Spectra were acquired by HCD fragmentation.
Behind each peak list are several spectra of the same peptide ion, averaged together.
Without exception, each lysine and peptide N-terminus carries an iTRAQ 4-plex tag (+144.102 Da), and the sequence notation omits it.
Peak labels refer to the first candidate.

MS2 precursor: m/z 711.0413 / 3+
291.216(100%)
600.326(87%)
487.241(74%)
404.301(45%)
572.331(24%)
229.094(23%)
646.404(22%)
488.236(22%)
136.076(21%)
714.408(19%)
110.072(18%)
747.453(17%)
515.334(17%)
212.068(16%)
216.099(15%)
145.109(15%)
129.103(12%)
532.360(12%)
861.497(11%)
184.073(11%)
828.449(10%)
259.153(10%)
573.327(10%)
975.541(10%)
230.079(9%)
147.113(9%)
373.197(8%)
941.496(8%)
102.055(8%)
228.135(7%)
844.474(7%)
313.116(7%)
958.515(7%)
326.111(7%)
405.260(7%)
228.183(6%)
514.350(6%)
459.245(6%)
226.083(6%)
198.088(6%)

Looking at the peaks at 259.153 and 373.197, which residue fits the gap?
The gap is 114.044, which matches asparagine (N), residue mass 114.043.

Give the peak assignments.
tag ion 145.11 | internal NT-H2O 198.09 | internal NT 216.10 | internal NI 228.14 | internal NN 229.09 | b1 259.15 | y1 291.22 | b2 373.20 | y2 404.30 | a3 459.25 | b3 487.24 | b3 isotope 488.24 | y3-H2O 514.35 | y3-NH3 515.33 | y3 532.36 | a4 572.33 | a4 isotope 573.33 | b4 600.33 | y4 646.40 | y5 747.45 | y6-NH3 844.47 | y6 861.50 | b7 941.50 | y7-NH3 958.52 | y7 975.54

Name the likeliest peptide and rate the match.
NNNIINNNTNNTNQIK 99%

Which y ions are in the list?
y1, y2, y3, y4, y5, y6 and y7.

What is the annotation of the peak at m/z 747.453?
The m/z 747.453 peak is y5, meaning the last 5 residues (TNQIK), charge 1+.

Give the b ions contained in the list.
b1, b2, b3, b4 and b7.